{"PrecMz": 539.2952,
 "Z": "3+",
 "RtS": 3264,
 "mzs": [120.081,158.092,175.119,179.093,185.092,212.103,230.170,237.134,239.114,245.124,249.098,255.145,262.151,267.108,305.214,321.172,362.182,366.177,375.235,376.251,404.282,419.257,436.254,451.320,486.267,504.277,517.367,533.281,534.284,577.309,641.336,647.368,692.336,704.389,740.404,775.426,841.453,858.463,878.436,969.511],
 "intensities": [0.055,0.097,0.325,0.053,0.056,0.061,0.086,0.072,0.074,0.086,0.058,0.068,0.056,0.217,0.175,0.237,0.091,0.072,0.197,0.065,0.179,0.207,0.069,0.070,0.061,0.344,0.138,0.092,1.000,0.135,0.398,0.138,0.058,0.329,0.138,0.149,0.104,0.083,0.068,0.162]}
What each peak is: 175.119 y1 +R; 262.151 y2 +S; 375.235 y3 +L; 504.277 y4 +E; 641.336 y5 +H; 321.172 y5^2; 740.404 y6 +V; 841.453 y7 +T; 969.511 y9 +GA; 419.257 b1 +[+304.2071]-N; 534.284 b2 +D; 647.368 b3 +I; 704.389 b4 +G; 775.426 b5 +A; 158.092 y1-17; 245.124 y2-17; 486.267 y4-18; 858.463 b6-18; 237.134 internal VH; 239.114 internal HE-28; 249.098 internal HE-18; 267.108 internal HE; 366.177 internal VHE; 305.214 whole tag
Rank 1: [+304.2071]-NDIGATVHELSR
Estimated confidence: confident, 99%
Competing matches: nothing close
Modifications: a TMTpro tag on the N-terminus
Molecular formula: C62[13C]7H115N19[15N]2O23
Calculated mass: 1614.8650 Da
Error: -0.8 ppm
Cleavages seen: 11 of 11
Protein match: Phenylalanine-4-hydroxylase (Pah, P04176)
Protein's organism: Rattus norvegicus
Observed mass: 1614.864 Da
Order taken from the database: none

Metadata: The sample is from Rattus norvegicus. Conditions of this sample: strain: Wistar (RjHan:WI), male; material: liver; fraction: 2. Digestion of the proteins employed trypsin. Setup: Q Exactive HF, HCD.